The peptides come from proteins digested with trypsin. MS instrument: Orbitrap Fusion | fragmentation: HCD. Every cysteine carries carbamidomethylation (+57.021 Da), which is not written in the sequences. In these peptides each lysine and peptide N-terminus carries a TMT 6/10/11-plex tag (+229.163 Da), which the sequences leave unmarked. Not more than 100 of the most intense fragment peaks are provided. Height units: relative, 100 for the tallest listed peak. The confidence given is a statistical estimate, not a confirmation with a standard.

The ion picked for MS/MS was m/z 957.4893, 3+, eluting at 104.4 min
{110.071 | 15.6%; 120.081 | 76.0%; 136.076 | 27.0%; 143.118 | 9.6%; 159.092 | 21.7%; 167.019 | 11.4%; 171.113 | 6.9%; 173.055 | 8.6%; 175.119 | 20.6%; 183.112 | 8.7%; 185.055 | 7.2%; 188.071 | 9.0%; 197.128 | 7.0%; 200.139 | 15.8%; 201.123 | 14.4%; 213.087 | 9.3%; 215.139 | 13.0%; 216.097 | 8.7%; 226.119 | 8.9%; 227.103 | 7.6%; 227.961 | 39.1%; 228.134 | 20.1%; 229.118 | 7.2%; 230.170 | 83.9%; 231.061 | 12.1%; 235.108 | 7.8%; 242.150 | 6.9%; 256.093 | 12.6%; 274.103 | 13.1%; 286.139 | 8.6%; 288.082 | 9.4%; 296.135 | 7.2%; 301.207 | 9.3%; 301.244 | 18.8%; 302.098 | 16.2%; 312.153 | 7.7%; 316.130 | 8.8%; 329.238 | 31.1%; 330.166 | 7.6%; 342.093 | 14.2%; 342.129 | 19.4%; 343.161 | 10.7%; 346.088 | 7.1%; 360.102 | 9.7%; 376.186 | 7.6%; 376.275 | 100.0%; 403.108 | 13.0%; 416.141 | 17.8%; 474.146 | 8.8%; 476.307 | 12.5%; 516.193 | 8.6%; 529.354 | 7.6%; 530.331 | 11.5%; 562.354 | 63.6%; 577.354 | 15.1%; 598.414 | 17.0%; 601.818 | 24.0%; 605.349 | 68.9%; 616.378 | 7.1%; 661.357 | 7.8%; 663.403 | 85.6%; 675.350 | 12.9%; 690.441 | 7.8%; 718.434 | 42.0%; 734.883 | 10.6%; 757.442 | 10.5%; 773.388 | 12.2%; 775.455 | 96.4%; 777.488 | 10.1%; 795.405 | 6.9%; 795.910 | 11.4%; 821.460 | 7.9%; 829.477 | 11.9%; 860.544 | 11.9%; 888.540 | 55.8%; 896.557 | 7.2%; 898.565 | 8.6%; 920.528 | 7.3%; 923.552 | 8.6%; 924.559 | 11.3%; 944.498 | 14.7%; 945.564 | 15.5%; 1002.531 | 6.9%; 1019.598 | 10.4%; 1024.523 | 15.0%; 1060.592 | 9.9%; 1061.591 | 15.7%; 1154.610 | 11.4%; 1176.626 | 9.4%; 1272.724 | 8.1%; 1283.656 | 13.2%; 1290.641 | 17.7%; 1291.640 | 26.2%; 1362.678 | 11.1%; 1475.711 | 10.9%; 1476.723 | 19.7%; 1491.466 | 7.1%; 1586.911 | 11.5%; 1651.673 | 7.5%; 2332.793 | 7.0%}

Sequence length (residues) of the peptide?
A total of 21 residues.

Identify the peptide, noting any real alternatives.
VFELGLGDDDANIEDDFITWK
Estimated confidence: 0.99

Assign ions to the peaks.
imm. F = 120.081 | LG-CO internal = 143.118 | imm. W = 159.092 | LG internal = 171.113 | GD internal = 173.055 | IT-H2O internal = 197.128 | NI-CO internal = 200.139 | IT internal = 215.139 | NI internal = 228.134 | cleaved tag = 230.170 | DD internal = 231.061 | LGD internal = 286.139 | GDD internal = 288.082 | a1 = 301.244 | DDA internal = 302.098 | b1 = 329.238 | EDD-H2O internal = 342.093 | GLGD internal = 343.161 | DDD internal = 346.088 | EDD internal = 360.102 | DFI internal = 376.186 | y1 = 376.275 | GDDD internal = 403.108 | DDAN internal = 416.141 | b2 = 476.307 | y2 = 562.354 | a3 = 577.354 | b3 = 605.349 | y3 = 663.403 | a4 = 690.441 | b4 = 718.434 | b5-H2O = 757.442 | b5 = 775.455 | a6 = 860.544 | b6 = 888.540 | y5 = 923.552 | b7 = 945.564 | b8 = 1060.592 | b10 = 1290.641 | b10 13C = 1291.640 | b12 = 1475.711

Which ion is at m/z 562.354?
Identity of m/z 562.354: y2 - the last 2 residues (WK), charge 1+.